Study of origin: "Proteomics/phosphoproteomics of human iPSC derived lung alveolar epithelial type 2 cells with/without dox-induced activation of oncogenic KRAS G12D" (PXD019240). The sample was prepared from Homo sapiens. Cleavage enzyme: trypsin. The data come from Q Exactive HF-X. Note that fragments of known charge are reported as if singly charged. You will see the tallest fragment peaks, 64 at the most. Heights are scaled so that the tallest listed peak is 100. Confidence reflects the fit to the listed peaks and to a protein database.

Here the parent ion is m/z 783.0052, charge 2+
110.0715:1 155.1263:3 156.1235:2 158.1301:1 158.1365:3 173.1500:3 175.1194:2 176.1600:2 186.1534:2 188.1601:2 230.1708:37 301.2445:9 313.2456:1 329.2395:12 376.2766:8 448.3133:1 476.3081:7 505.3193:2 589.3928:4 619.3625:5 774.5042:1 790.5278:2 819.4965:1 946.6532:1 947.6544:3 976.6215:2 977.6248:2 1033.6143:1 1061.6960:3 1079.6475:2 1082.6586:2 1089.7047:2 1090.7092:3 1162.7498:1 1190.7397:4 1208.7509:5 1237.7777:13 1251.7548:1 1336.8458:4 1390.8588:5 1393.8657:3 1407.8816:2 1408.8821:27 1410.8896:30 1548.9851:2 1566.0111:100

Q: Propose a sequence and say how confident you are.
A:
#1 [TMT6plex]-VFLK[TMT6plex]NEK[TMT6plex] (confidence 99%)

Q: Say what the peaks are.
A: 230.1708: intact tag; 329.2395: b1; 301.2445: a1; 376.2766: y1; 476.3081: b2; 619.3625: y3; 589.3928: b3; 505.3193: y2; 976.6215: y4; 1089.7047: y5; 448.3133: a2; 946.6532: b4

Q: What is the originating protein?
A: Inorganic pyrophosphatase (PPA1, Q15181), residues 19 to 25.

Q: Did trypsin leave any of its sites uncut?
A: After K4; 1 in total.